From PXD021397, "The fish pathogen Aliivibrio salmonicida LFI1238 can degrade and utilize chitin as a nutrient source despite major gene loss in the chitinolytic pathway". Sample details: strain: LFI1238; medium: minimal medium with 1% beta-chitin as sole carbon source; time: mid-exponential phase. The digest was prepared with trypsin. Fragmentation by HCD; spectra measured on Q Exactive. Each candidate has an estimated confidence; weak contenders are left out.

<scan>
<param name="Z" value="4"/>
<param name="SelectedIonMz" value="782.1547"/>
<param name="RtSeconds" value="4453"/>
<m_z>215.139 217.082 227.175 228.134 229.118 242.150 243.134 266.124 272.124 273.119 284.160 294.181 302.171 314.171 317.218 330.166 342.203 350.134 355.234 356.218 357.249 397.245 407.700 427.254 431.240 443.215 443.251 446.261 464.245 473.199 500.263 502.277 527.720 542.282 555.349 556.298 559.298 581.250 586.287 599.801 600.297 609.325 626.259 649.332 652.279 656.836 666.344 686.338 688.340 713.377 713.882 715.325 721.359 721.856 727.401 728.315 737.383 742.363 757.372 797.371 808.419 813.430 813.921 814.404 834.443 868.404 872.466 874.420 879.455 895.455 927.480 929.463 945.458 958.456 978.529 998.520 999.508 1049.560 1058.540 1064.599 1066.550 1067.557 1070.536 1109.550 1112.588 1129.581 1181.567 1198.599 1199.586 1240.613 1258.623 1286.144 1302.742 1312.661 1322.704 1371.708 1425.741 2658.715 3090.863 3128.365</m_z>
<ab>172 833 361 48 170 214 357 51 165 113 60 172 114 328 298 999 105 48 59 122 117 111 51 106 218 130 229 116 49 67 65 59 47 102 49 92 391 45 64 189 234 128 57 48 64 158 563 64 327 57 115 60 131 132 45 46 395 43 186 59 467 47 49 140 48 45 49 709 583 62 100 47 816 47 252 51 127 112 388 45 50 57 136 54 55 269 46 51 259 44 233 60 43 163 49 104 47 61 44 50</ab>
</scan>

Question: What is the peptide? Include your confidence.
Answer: TDLLLEAEADEKIAEILEALAWEGAHFK
Certainty: confident

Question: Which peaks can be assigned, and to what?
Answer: [(215.139, "int. LE-CO"), (217.082, "b2+"), (227.175, "int. LL"), (229.118, "int. DL"), (243.134, "int. LE"), (266.124, "int. GAH"), (272.124, "int. AEA"), (294.181, "y2+"), (302.171, "a3+"), (314.171, "int. LEA"), (330.166, "b3+"), (342.203, "int. DLL"), (356.218, "int. LLE"), (427.254, "int. LLEA"), (431.240, "y3+"), (443.215, "int. LEAE"), (443.251, "b4+"), (502.277, "y4+"), (559.298, "y5+"), (688.340, "y6+"), (874.420, "y7+"), (945.458, "y8+"), (1058.540, "y9+"), (1129.581, "y10+"), (1240.613, "y11-H2O+"), (1258.623, "y11+"), (1312.661, "b24++"), (1371.708, "y12+")]

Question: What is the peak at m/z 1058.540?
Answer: mz=1058.540; ion=y9+; description=the last 9 residues (LAWEGAHFK), charge 1+

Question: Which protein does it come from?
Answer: GTPase Obg (obg, B6EL43), residues 285 to 312.

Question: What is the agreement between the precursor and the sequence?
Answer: Calculation gives m/z 782.1565, hence an error of -2.3 ppm.

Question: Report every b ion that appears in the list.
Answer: b2, b3, b4 and b24.